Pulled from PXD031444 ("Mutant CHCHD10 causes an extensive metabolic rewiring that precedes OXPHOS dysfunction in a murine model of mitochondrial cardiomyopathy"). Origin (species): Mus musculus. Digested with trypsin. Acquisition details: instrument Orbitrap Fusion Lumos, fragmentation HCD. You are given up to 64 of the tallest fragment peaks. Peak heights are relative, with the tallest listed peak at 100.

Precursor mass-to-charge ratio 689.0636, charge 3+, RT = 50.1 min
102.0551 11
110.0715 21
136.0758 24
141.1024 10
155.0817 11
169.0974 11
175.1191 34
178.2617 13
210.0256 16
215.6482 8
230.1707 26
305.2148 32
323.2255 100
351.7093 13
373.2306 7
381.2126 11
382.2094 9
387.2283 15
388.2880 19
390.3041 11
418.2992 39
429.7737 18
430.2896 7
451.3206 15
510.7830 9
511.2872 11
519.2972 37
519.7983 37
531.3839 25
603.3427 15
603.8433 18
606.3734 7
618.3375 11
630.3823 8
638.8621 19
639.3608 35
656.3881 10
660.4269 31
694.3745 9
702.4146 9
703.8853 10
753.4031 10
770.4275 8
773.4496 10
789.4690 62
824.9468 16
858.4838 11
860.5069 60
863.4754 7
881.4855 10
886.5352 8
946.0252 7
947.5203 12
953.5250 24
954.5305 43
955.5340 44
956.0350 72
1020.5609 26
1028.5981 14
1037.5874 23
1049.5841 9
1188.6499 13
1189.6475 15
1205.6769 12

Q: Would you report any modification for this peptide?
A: Yes, namely a TMTpro tag on the N-terminus.

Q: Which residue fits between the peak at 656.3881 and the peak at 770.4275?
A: The gap is 114.0394, which matches asparagine (N), residue mass 114.0429.

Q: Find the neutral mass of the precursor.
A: 2064.169 Da, which is the difference m/z − 1.00728 multiplied by 3.

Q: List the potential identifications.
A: [TMTpro]-IIEEAPAPGINPEVRR
Certainty: 99%

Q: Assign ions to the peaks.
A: 175.1191 = y1 +R, 430.2896 = y3 +VR, 215.6482 = y3^2+, 656.3881 = y5 +PE, 770.4275 = y6 +N, 1037.5874 = y9 +PGI, 519.2972 = y9^2+, 1205.6769 = y11 +PA, 603.3427 = y11^2+, 638.8621 = y12^2+ +A, 418.2992 = b1 +[TMTpro]-I, 531.3839 = b2 +I, 660.4269 = b3 +E, 789.4690 = b4 +E, 860.5069 = b5 +A, 1028.5981 = b7 +PA, 639.3608 = y5-NH3, 753.4031 = y6-NH3, 1020.5609 = y9-NH3, 510.7830 = y9-NH3^2+, 1188.6499 = y11-NH3, 694.3745 = y13-H2O^2+, 390.3041 = a1, 141.1024 = internal AP-CO, 155.0817 = internal PG, 169.0974 = internal AP, 382.2094 = internal PGIN, 102.0551 = Imm-E, 305.2148 = tag ion, 519.7983 = y9^2+ iso1, 603.8433 = y11^2+ iso1, 1189.6475 = y11-NH3 iso1

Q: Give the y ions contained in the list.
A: y1, y3, y5, y6, y9, y11 and y12.

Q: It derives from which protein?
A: Methylcrotonoyl-CoA carboxylase subunit alpha, mitochondrial (Mccc1, Q99MR8), residues 281 to 296.